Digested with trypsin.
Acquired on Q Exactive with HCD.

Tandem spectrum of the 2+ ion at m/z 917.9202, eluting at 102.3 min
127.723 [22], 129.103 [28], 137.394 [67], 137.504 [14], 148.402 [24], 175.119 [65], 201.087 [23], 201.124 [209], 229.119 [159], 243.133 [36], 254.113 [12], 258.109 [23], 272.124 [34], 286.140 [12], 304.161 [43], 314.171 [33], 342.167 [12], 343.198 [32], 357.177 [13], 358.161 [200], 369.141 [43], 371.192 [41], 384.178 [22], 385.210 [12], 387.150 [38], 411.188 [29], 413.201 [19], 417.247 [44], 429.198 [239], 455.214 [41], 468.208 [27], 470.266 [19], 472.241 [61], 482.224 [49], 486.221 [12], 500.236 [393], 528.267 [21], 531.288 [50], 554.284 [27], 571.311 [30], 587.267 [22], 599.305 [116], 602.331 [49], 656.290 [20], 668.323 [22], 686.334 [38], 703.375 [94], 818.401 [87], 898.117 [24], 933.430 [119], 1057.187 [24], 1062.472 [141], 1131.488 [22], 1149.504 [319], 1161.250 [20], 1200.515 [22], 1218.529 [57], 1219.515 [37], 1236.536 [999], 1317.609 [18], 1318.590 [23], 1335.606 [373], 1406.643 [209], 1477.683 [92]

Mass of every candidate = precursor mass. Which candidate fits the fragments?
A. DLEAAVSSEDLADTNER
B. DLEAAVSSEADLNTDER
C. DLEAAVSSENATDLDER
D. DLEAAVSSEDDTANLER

D: DLEAAVSSEDDTANLER.

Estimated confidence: very high, 99%
What each peak is: y1 (175.119), int(EA) (201.087), a2 (201.124), b2 (229.119), int(LE) (243.133), int(EAA-H2O) (254.113), int(EAA) (272.124), y2 (304.161), int(LEA) (314.171), int(NLE) (357.177), b3 (358.161), int(EAAV) (371.192), int(LEAA) (385.210), b4-H2O (411.188), y3 (417.247), b4 (429.198), a5 (472.241), b5-H2O (482.224), b5 (500.236), y4 (531.288), a6 (571.311), b6 (599.305), y5 (602.331), b7-H2O (668.323), b7 (686.334), y6 (703.375), y7 (818.401), y8 (933.430), y9 (1062.472), y10-H2O (1131.488), y10 (1149.504), y11-H2O (1218.529), y11-NH3 (1219.515), y11 (1236.536), y12-NH3 (1318.590), y12 (1335.606), y13 (1406.643), y14 (1477.683)